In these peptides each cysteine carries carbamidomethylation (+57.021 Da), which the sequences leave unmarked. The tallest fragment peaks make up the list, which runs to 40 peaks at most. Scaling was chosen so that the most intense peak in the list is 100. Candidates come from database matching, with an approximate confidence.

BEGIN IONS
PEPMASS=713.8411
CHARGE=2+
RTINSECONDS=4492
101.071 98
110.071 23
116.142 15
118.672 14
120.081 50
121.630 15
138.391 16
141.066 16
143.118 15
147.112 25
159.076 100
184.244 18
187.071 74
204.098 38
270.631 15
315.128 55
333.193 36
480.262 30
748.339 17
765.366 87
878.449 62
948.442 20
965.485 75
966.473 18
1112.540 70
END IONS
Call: DAQFSLGNNFWK, probability 99%
Molecular formula: C66H91N17O19; Calculated monoisotopic mass: 1425.6677 Da; Precursor mass error: -0.0 ppm; Backbone bonds with an ion: 8 of 11; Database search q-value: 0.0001; Source protein: Fatty acid synthase subunit alpha (ASPBRDRAFT_205359, A0A1L9UUG5); Residues: 1482-1493; Organism: Aspergillus brasiliensis; Neutral mass: 1425.668 Da; Stretches of unproven order: D1-A2, G7-N9
Peak identities: 101.071 imm. Q, 120.081 imm. F, 147.112 y1, 159.076 a2, 187.071 b2, 315.128 b3, 333.193 y2, 480.262 y3, 748.339 y6-NH3, 765.366 y6, 878.449 y7, 948.442 y8-NH3, 965.485 y8, 1112.540 y9

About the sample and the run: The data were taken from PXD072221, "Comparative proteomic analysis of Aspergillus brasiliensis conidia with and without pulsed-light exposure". The biological source of the sample is Aspergillus brasiliensis CBS 101740. Experimental condition: strain: CBS 101740; material: conidia; treatment: untreated control; dose: 0 J/cm2. The peptides come from proteins digested with trypsin. Tandem mass spectra were obtained on Q Exactive HF.